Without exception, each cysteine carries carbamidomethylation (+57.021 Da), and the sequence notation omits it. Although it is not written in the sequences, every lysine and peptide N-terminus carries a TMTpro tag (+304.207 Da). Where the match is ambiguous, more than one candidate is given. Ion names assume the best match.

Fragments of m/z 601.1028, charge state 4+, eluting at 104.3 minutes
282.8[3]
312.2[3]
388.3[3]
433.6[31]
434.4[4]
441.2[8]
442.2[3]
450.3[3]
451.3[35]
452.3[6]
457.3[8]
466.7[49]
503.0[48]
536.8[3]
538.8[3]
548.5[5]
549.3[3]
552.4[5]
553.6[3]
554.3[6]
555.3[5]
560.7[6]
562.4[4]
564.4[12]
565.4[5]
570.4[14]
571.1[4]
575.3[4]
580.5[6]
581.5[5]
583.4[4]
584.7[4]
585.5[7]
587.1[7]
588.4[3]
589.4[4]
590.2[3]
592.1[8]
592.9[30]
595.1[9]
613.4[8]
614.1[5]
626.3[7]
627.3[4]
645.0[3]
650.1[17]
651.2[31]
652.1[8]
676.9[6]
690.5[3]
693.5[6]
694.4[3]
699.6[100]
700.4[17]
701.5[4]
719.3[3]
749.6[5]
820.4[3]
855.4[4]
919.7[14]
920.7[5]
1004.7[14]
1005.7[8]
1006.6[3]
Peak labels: 451.3 y1, 452.3 y1 isotope, 503.0 y6 2+, 552.4 y7 2+, 562.4 a3, 564.4 y2, 565.4 y2 isotope, 650.1 b6 2+, 693.5 y3, 694.4 y3 isotope, 699.6 b7 2+, 719.3 b4, 919.7 b11 2+, 1004.7 y6, 1005.7 y6 isotope
Leading candidate: VEGEM(+15.99)KVPDVEIK, firm, 99%
Modifications: oxidation on M5
Calculated mass: 2400.3756 Da
Explained intensity: 43%
Backbone bonds with an ion: 6 of 12
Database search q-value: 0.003
Protein match: Neuroblast differentiation-associated protein AHNAK (AHNAK, Q09666)
Neutral mass: 2400.382 Da
Residues whose order the peaks leave open: V1-E4, M5-K6, P8-V10

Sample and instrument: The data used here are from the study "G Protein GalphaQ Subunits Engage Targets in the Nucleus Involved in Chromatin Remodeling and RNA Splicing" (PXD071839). The origin of the sample is Homo sapiens. Sample details: strain: HEK293A; material: cells; extract: streptavidin pulldown of biotinylated proteins; multiplexed conditions: Galphaq(Q209L)-TurboID, Galphaq(wild type)-TurboID, TurboID-CaaX control. Protease: trypsin. Recorded with CID fragmentation (instrument: Orbitrap Fusion). Expect fragment mass errors of up to 0.5 m/z.